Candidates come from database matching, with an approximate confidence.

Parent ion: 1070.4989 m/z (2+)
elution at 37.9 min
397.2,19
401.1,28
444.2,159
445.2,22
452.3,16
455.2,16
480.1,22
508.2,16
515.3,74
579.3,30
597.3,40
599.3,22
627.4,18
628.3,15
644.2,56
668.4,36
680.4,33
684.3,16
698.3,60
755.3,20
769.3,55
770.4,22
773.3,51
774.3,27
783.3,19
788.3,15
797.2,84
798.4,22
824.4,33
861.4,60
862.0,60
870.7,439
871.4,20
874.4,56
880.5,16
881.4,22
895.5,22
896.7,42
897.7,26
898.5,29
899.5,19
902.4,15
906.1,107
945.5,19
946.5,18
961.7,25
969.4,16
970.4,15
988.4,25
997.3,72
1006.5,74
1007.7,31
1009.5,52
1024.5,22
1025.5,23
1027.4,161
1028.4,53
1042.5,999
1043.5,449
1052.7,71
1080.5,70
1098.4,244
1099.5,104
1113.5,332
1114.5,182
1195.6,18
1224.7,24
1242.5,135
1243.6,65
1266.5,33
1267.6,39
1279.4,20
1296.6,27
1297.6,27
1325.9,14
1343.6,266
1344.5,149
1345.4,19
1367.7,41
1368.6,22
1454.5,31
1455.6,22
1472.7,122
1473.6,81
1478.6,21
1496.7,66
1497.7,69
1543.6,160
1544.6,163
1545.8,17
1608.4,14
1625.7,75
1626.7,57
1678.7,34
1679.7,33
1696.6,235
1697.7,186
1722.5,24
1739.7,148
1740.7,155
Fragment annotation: 444.2 y4 | 515.3 y5 +A | 644.2 y6 +E | 773.3 y7 +E | 874.4 y8 +T | 1042.5 y10 +PA | 1113.5 y11 +A | 1242.5 y12 +E | 1343.6 y13 +T | 1472.7 y14 +E | 1543.6 y15 +A | 1739.7 y17 +PV | 870.7 y17++ | 906.1 y18++ +A | 401.1 b4 | 597.3 b6 +PV | 668.4 b7 +A | 797.2 b8 +E | 898.5 b9 +T | 1027.4 b10 +E | 1098.4 b11 +A | 1266.5 b13 +PA | 1367.7 b14 +T | 1496.7 b15 +E | 1696.6 b17 +EA | 1024.5 y10-H2O | 1025.5 y10-NH3 | 579.3 b6-H2O | 1009.5 b10-H2O | 1080.5 b11-H2O | 1478.6 b15-H2O | 1678.7 b17-H2O | 769.3 a8 | 445.2 y4 M+1 | 774.3 y7 M+1 | 899.5 b9 M+1 | 1028.4 b10 M+1 | 1043.5 y10 M+1 | 1099.5 b11 M+1 | 1114.5 y11 M+1 | 1243.6 y12 M+1 | 1344.5 y13 M+1 | 1368.6 b14 M+1 | 1473.6 y14 M+1 | 1497.7 b15 M+1 | 1544.6 y15 M+1 | 1679.7 b17-H2O M+1 | 1697.7 b17 M+1 | 1740.7 y17 M+1
Top hit: AEEAPVAETEAPATEEAPKAE
Match confidence: almost certain, 99%
Could also be: none
Modified residues: none
Elemental formula: C90H142N22O38
Monoisotopic mass: 2138.9855 Da
Precursor mass error: -1.1 ppm
Intensity explained: 81%
Backbone bonds with an ion: 13 of 20
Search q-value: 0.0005
Neutral mass: 2138.983 Da
Order not fixed by the main ion series: A1-E3, P5-V6, P12-A13, P18-E21

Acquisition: Proteins were digested with trypsin. The instrument in this experiment was LTQ Orbitrap Velos; ions were fragmented by CID. Expect fragment mass errors of up to 0.5 m/z.